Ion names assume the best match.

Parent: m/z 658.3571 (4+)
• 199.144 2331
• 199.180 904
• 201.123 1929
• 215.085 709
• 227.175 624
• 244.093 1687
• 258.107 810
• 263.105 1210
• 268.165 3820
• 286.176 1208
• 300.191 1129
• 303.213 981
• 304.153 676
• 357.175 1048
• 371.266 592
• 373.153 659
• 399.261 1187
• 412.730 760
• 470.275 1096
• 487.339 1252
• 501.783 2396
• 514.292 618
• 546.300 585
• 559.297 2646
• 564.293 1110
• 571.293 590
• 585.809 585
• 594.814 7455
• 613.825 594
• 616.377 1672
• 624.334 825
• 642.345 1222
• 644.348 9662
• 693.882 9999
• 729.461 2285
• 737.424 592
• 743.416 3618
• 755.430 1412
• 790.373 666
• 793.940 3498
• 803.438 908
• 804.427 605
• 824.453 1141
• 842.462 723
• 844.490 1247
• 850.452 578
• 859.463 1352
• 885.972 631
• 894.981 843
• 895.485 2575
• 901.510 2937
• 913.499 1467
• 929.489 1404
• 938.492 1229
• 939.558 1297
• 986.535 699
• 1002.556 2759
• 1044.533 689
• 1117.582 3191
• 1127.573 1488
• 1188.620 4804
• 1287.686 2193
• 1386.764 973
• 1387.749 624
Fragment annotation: 199.14 = int(VV), 199.18 = int(LL-CO), 201.12 = int(LS), 227.18 = int(LL), 244.09 = int(DQ), 268.17 = b3-H2O+, 286.18 = b3+, 300.19 = int(TVV), 303.21 = y2+, 357.18 = int(LDQ), 371.27 = a4+, 399.26 = b4+, 470.28 = int(EAIR), 487.34 = y4+, 501.78 = y9++, 514.29 = b5+, 559.30 = y10++, 585.81 = y11-H2O++, 594.81 = y11++, 616.38 = y5+, 624.33 = b6-H2O+, 642.35 = b6+, 644.35 = y12++, 693.88 = y13++, 729.46 = y6+, 737.42 = b7-H2O+, 743.42 = y14++, 755.43 = b7+, 793.94 = y15++, 824.45 = b8-H2O+, 842.46 = b8+, 844.49 = y7+, 850.45 = y16-H2O++, 859.46 = y16++, 885.97 = y17-H2O++, 894.98 = y17++, 895.49 = b9-H2O+, 901.51 = y8+, 913.50 = b9+, 929.49 = y18-H2O++, 938.49 = y18++, 1002.56 = y9+, 1044.53 = b10+, 1117.58 = y10+, 1127.57 = b11-H2O+, 1188.62 = y11+, 1287.69 = y12+, 1386.76 = y13+
Best match: ATLLDQLSAMTVVVADTGDLEAIRK, 0.99
PTMs: none | Theoretical neutral mass: 2629.3997 Da | Precursor mass error: -0.1 ppm | Matched intensity: 89% | Backbone bonds with an ion: 20 of 24 | Measured neutral mass: 2629.399 Da

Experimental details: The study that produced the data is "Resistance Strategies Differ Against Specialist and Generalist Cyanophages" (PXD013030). Conditions of this sample: organism: Synechococcus; treatment: cyanophage infection. Protease for the digest: trypsin. Instrument: Q Exactive; fragmentation: HCD.